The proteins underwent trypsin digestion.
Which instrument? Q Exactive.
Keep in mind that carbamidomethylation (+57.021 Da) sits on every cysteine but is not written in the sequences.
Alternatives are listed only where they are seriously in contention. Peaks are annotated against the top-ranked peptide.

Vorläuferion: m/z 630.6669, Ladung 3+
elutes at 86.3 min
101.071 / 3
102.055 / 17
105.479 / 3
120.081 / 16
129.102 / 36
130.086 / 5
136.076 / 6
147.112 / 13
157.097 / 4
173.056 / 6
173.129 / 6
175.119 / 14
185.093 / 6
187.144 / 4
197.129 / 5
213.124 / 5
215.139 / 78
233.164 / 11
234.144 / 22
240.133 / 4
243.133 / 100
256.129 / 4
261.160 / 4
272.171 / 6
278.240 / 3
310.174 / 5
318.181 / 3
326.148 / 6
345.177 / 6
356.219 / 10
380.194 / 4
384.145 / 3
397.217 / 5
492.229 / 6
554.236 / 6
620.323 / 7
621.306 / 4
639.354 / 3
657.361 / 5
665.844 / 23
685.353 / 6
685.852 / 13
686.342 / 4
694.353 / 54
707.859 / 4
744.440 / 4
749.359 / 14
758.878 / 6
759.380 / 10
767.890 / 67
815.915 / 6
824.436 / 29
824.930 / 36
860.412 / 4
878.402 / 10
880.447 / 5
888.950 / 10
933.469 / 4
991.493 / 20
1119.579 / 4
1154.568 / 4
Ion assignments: {"147.11": "y1+", "234.14": "y2+", "492.23": "y4+", "620.32": "y5+", "749.36": "y6+", "878.40": "y7+", "991.49": "y8+", "1119.58": "y9+", "665.84": "y11++", "694.35": "y12++", "767.89": "y13++", "824.44": "y14++", "888.95": "y15++", "243.13": "b2+", "356.22": "b3+", "657.36": "b6+", "129.10": "y1-H2O+", "130.09": "y1-NH3+", "345.18": "y3-H2O+", "685.35": "y12-H2O++", "758.88": "y13-H2O++", "759.38": "y13-NH3++", "815.92": "y14-NH3++", "880.45": "y15-NH3++", "639.35": "b6-H2O+", "215.14": "a2+", "233.16": "int(IF-CO)", "261.16": "int(IF)", "318.18": "int(IFG)", "397.22": "int(GPNK)", "102.06": "immonium E", "120.08": "immonium F", "824.93": "y14++ iso1"}
Assignment: LEIFGPNKLEEKEESK
Est. probability: 99%
Alternative assignments: none found
Modifications: none; Chemical formula: C84H136N20O29; Calculated mass: 1888.9782 Da; Backbone bonds with an ion: 14 of 15; Residues the ladder does not order: none